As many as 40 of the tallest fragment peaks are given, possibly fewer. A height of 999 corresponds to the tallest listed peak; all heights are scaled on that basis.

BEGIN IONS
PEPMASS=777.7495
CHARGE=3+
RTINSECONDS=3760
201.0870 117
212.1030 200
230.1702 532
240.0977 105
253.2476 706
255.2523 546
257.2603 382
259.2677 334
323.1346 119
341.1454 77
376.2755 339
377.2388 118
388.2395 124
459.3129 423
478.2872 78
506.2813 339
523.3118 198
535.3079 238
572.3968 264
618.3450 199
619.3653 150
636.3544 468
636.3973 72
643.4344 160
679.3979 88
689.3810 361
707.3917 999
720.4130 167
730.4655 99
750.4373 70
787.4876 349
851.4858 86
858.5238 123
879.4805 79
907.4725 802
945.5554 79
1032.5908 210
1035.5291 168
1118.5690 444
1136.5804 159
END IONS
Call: (tmt)-SAFTAAEQTVSSAGSAIM(ox)K(tmt)
Chance of being right: 99%
Runners-up: none close
PTMs: a TMT 6/10/11-plex tag on the N-terminus, oxidation on M18 and a TMT 6/10/11-plex tag on K19
Calculated monoisotopic mass: 2330.2194 Da
Intensity explained: 73%
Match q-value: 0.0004
Source protein: RRM domain-containing protein (KIW84_024009, A0A9D4YEH8)
Order not shown by the fragments: S1-A2, A6-E7, V10-A13, G14-A16
Peaks accounted for: 376.2755: y1, 523.3118: y2, 636.3973: y3, 851.4858: y6, 388.2395: b2, 535.3079: b3, 636.3544: b4, 707.3917: b5, 907.4725: b7, 1035.5291: b8, 1136.5804: b9, 459.3129: y2-CH4SO, 506.2813: y2-NH3, 572.3968: y3-CH4SO, 619.3653: y3-NH3, 643.4344: y4-CH4SO, 730.4655: y5-CH4SO, 787.4876: y6-CH4SO, 858.5238: y7-CH4SO, 945.5554: y8-CH4SO, 1032.5908: y9-CH4SO, 618.3450: b4-H2O, 689.3810: b5-H2O, 1118.5690: b9-H2O, 679.3979: a5, 879.4805: a7, 201.0870: internal AE, 230.1702: whole tag

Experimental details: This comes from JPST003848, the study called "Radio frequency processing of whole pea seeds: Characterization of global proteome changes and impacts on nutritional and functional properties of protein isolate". The sample was prepared from Lathyrus oleraceus subsp. oleraceus. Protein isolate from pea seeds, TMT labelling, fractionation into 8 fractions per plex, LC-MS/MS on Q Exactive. Experimental condition: material: seed protein isolate. Digestion protease: trypsin. Acquisition was done on Q Exactive.